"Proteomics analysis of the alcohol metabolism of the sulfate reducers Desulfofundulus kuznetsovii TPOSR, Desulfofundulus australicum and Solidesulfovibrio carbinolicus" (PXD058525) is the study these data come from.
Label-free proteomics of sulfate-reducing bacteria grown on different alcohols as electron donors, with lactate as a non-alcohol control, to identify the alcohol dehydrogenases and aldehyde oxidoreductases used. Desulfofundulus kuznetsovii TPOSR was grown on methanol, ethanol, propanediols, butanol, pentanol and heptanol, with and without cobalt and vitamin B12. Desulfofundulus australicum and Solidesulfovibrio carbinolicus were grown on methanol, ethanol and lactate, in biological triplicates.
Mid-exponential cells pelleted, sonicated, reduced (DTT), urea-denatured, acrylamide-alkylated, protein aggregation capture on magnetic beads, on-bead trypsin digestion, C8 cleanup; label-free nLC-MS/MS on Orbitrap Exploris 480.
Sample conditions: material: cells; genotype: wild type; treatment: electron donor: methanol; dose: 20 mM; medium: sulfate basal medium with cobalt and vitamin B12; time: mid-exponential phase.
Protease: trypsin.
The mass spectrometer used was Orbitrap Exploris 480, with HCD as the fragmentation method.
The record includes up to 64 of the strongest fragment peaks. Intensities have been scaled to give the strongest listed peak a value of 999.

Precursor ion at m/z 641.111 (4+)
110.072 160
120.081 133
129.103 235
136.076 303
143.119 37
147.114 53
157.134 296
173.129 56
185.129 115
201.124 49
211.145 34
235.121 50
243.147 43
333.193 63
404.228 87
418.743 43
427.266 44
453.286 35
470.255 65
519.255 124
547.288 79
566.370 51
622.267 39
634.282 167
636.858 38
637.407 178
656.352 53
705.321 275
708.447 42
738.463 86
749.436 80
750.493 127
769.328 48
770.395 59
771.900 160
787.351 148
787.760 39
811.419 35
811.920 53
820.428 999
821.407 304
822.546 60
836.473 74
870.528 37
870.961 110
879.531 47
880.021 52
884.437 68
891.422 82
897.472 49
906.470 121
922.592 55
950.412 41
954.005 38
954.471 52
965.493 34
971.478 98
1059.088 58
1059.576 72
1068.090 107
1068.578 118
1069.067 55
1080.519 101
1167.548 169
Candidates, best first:
* ALGGKPIIATPGIRPLDSVADDQTR 99%
Calculated monoisotopic mass: 2560.3973 Da
Intensity explained: 49%
Bond coverage: 11 of 24
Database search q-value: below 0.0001
What each peak is: 820.428 y15++, 157.134 a2, 705.321 y6, 637.407 b7, 634.282 y5, 771.900 y14++, 750.493 b8, 519.255 y4, 906.470 y17++, 185.129 b2, 1068.090 y20++, 404.228 y3, 891.422 y8, 547.288 y15+++, 1059.576 y20-NH3++, 811.920 y15-NH3++, 897.472 y17-H2O++, 427.266 b5, 243.147 int. GGK, 636.858 precursor-NH3++++, 954.005 y18-H2O++, 811.419 y15-H2O++, 211.145 int. PI
Looks chimeric with: HPEFEFYSNNSVHWK [z=3] - 147.114 y1, 235.121 b2, 333.193 y2, 470.255 y3, 656.352 y5, 770.395 y6, 884.437 y7, 950.412 b7, 971.478 y8